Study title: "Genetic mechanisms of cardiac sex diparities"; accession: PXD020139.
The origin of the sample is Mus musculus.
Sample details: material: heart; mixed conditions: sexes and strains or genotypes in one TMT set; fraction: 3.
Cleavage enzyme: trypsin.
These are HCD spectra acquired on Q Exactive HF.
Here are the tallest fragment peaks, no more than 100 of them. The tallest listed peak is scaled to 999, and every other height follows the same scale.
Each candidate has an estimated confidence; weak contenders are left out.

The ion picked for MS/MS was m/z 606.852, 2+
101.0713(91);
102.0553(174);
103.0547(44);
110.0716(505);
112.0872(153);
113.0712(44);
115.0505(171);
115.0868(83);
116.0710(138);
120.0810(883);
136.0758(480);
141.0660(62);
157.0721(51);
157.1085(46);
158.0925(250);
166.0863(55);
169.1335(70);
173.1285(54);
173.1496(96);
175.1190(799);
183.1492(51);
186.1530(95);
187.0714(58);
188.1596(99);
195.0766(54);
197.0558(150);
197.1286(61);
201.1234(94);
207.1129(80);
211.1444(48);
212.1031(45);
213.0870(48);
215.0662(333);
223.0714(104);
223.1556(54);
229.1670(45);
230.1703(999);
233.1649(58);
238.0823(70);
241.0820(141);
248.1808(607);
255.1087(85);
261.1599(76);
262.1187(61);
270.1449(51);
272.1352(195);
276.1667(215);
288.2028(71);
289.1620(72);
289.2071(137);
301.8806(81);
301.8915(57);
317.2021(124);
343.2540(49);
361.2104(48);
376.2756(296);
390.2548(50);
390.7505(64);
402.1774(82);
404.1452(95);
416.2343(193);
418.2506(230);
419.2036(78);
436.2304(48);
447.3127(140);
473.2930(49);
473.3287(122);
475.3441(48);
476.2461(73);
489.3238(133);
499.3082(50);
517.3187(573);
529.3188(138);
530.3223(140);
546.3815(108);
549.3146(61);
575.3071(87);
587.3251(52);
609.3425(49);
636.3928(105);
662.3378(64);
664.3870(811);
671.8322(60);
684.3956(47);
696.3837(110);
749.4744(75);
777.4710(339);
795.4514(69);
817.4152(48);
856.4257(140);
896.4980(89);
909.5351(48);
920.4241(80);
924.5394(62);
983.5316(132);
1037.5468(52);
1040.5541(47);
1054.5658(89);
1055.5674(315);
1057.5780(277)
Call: (tmt)-STVFLFNR
Confidence: confident
Molecular formula: C54[13C]4H90N13[15N]O14; Matched intensity: 44%; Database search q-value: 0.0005; Protein: Ryanodine receptor 2 (Ryr2, E9Q401); Residues: 421-428; Organism: Mus musculus; Measured neutral mass: 1211.689 Da
Assignments:
ion	m/z
whole tag	230.1703
Imm-F	120.0810
b4	664.3870
y1	175.1190
b3	517.3187
b5	777.4710
y1-NH3	158.0925
b2	418.2506
y2-NH3	272.1352
Imm-R-NH3	112.0872
a1	289.2071
a3	489.3238
b1	317.2021
y5	696.3837
a4	636.3928
y7	896.4980
y3-NH3	419.2036
a5	749.4744
y2	289.1620
y6	795.4514
b6	924.5394
y4	549.3146
b3-H2O	499.3082
a2	390.2548
y3	436.2304
y1-H2O	157.1085